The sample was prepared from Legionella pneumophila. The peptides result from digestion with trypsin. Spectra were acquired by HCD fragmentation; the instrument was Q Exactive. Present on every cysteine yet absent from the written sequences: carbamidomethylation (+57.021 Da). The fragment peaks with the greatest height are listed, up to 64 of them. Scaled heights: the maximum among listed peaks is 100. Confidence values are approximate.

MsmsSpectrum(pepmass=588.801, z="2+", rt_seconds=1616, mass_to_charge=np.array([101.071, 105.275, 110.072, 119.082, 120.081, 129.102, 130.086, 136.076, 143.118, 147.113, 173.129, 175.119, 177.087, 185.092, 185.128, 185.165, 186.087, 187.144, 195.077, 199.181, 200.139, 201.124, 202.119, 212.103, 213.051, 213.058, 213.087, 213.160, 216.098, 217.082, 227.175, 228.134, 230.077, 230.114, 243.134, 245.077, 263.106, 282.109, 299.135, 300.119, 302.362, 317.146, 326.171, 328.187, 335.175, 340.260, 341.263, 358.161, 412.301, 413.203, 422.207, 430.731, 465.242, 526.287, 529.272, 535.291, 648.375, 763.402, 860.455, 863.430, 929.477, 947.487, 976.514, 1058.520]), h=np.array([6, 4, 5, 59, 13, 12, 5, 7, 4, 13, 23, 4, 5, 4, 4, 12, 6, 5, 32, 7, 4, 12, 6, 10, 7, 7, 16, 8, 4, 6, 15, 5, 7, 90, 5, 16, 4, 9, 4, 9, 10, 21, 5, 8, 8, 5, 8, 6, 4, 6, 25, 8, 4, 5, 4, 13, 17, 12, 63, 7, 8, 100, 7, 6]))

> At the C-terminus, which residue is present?
Lysine (K).

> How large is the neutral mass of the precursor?
By the relation M = (m/z − 1.00728) × 2, M is 1175.587 Da.

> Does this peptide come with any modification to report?
Modifications to report: none.

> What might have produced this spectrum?
TQSPDLLSGMK
Confidence: firm

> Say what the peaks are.
immonium Q at 101.071, y1-H2O at 129.102, y1-NH3 at 130.086, y1 at 147.113, internal-LS-CO at 173.129, internal-SP at 185.092, internal-LL-CO at 199.181, internal-LS at 201.124, a2 at 202.119, b2-H2O at 212.103, b2-NH3 at 213.087, internal-QS at 216.098, internal-LL at 227.175, b2 at 230.114, b3-H2O at 299.135, b3-NH3 at 300.119, b3 at 317.146, internal-PDL at 326.171, y3 at 335.175, internal-SPDL at 413.203, y4 at 422.207, y8^2 at 430.731, y9-H2O^2 at 465.242, internal-PDLLS at 526.287, y10-H2O^2 at 529.272, y5 at 535.291, y6 at 648.375, y7 at 763.402, y8 at 860.455, y9-H2O at 929.477, y9 at 947.487, y10-NH3 at 1058.520

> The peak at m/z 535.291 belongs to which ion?
Peak m/z 535.291 -> y5: the last 5 residues (LSGMK), charge 1+.